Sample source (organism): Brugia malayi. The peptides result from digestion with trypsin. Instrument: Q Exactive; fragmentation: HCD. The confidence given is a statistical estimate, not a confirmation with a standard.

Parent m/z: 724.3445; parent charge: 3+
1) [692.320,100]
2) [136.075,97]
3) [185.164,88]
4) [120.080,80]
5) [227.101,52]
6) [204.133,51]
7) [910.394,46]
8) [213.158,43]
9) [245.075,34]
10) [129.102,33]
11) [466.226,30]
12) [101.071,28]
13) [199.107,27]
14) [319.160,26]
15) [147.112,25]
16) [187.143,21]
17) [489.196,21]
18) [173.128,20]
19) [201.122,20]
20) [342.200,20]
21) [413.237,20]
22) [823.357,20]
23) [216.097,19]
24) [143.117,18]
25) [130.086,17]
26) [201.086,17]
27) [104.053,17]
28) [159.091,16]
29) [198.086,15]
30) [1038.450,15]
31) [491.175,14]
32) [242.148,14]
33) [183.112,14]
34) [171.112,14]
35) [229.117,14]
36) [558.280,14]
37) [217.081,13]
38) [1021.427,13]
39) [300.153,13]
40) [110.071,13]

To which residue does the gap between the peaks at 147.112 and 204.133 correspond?
The residue mass of glycine (G) is 57.021, which matches the gap of 57.021.

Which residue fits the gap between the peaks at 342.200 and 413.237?
Subtraction gives 71.037, which matches the residue mass of alanine (A) (71.037).

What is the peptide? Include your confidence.
LVEAVDEYTIQSMPEFDGK (0.99)

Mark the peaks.
101.071 -> immonium Q | 104.053 -> immonium M | 120.080 -> immonium F | 129.102 -> y(1)-18 | 130.086 -> y(1)-17 | 136.075 -> immonium Y | 143.117 -> internal-AV-28 | 147.112 -> y(1) | 171.112 -> internal-AV | 185.164 -> a(2) | 198.086 -> internal-QS-18 | 199.107 -> internal-PE-28 | 201.086 -> internal-EA | 201.122 -> internal-VE-28 | 204.133 -> y(2) | 213.158 -> b(2) | 216.097 -> internal-QS | 217.081 -> internal-DE-28 | 227.101 -> internal-PE | 229.117 -> internal-VE | 242.148 -> internal-IQ | 245.075 -> internal-DE | 300.153 -> internal-VEA | 319.160 -> y(3) | 342.200 -> b(3) | 413.237 -> b(4) | 466.226 -> y(4) | 489.196 -> internal-PEFD | 692.320 -> y(6) | 823.357 -> y(7) | 910.394 -> y(8) | 1021.427 -> y(9)-17 | 1038.450 -> y(9)

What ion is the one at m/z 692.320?
Ion: y(6). m/z: 692.320. Corresponds to the last 6 residues (PEFDGK), charge 1+.

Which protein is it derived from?
BMA-ENPL-1, isoform b (bma-enpl-1, A0A1P6C609), residues 571 to 589.

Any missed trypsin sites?
Zero missed sites.

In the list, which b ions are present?
b2, b3 and b4.